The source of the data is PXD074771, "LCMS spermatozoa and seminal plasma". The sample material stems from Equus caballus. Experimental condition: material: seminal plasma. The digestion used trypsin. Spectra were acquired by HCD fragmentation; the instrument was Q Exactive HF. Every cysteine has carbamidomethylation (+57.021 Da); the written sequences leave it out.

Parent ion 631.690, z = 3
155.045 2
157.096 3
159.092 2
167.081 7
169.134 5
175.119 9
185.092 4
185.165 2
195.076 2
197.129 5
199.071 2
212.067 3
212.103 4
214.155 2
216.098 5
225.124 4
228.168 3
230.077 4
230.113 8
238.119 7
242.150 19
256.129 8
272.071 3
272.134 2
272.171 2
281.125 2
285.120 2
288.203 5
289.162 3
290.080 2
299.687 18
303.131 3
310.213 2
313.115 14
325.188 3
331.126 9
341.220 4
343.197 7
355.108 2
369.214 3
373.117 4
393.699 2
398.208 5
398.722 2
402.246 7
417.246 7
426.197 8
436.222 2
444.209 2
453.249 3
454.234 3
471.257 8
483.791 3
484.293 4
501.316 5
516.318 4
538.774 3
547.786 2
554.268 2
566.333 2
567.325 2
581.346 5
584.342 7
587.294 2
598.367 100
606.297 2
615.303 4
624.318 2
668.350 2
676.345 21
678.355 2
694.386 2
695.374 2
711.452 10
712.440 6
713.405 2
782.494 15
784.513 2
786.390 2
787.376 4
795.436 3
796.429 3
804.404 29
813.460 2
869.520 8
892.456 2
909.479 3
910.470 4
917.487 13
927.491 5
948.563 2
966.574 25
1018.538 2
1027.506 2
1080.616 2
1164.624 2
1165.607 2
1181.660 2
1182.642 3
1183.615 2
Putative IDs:
* IQTQLQTNPSAIPVINR (almost certain, 99%)
Mods: none
Calculated mass: 1892.0480 Da
Intensity explained: 62%
Backbone bonds with an ion: 15 of 16
Assigned peaks: y1 = 175.119 | y2 = 289.162 | y3 = 402.246 | y4 = 501.316 | y5 = 598.367 | y5^2 = 299.687 | y6 = 711.452 | y7 = 782.494 | y8 = 869.520 | y9 = 966.574 | y9^2 = 483.791 | y10 = 1080.616 | y11 = 1181.660 | b2 = 242.150 | b3 = 343.197 | b4 = 471.257 | b5 = 584.342 | b8 = 927.491 | y2-NH3 = 272.134 | y4-NH3 = 484.293 | y5-NH3 = 581.346 | y9-H2O = 948.563 | b2-NH3 = 225.124 | b3-H2O = 325.188 | b4-H2O = 453.249 | b4-NH3 = 454.234 | b5-H2O = 566.333 | b6-H2O = 694.386 | b6-NH3 = 695.374 | b7-H2O = 795.436 | b8-H2O = 909.479 | b8-NH3 = 910.470 | a2 = 214.155 | PS-CO internal = 157.096 | PS-H2O internal = 167.081 | PV-CO internal = 169.134 | PS internal = 185.092 | PV internal = 197.129 | NP internal = 212.103 | TN internal = 216.098 | QT internal = 230.113 | PSA-H2O internal = 238.119 | PSA internal = 256.129 | IPV internal = 310.213 | PSAI internal = 369.214